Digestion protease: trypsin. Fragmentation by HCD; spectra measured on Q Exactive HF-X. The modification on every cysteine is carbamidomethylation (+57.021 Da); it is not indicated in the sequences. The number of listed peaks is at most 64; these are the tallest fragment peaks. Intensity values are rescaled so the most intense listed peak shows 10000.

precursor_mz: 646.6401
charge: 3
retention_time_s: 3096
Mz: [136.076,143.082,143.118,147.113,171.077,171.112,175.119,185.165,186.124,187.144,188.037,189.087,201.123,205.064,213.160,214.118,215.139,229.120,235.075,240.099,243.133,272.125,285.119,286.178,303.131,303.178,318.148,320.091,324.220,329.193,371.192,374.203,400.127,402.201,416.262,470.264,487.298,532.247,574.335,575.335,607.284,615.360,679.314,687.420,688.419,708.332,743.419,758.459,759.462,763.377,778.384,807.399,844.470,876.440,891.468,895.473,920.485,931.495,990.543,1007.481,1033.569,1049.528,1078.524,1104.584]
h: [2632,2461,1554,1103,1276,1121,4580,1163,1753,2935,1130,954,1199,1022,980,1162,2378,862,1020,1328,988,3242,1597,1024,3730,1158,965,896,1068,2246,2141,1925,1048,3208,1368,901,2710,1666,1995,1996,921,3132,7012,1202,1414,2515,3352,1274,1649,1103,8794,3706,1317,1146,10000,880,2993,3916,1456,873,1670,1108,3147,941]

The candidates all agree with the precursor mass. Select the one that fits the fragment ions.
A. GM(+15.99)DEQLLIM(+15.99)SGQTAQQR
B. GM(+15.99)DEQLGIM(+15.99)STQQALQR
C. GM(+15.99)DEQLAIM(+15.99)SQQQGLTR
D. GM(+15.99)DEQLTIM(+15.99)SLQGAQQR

B, namely GM(+15.99)DEQLGIM(+15.99)STQQALQR. b and y ions matched in the spectrum: 4 for A, 11 for B, 4 for C and 4 for D.

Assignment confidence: near certain
Explained peaks: y1 = 175.119; y2 = 303.178; y3 = 416.262; y4 = 487.298; y5 = 615.360; y6 = 743.419; y7 = 844.470; y8 = 931.495; y9 = 1078.524; b2 = 205.064; b3 = 320.091; int(GIM(+15.99)) = 318.148; int(EQL) = 371.192